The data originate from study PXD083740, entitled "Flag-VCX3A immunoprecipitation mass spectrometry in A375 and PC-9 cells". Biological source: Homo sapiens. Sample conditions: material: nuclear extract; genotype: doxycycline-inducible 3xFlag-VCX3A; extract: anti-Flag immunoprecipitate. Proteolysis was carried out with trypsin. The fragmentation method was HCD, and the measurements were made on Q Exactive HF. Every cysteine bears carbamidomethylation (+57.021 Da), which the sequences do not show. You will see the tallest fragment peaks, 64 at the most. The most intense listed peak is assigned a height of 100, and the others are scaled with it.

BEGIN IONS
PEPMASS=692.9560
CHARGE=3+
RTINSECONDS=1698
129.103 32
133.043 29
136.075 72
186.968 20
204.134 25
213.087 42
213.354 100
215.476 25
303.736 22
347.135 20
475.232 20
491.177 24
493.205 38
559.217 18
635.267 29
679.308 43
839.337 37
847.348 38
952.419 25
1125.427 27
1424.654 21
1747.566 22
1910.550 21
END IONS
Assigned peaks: 136.075 [imm(Y)]; 679.308 [y6]; 213.087 [int PD]; 493.205 [y4]; 847.348 [b7]; 839.337 [y7]; 129.103 [y1-H2O]; 635.267 [b5]; 133.043 [imm(C(cam))]; 1125.427 [b9]; 204.134 [y2]; 952.419 [y8]; 491.177 [int PDYD]; 475.232 [b4]; 347.135 [int CSV]
Call: KCSVCPDYDLCSVCEGK
Match confidence: confident, 99%
Precursor mass error: +2.0 ppm
Bond coverage: 8 of 16
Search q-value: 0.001
Species: Homo sapiens
Cleavage: one end was not made by the enzyme
Order not fixed by the main ion series: K1-V4, P6-D7, Y8-D9, S12-V13, C14-E15, G16-K17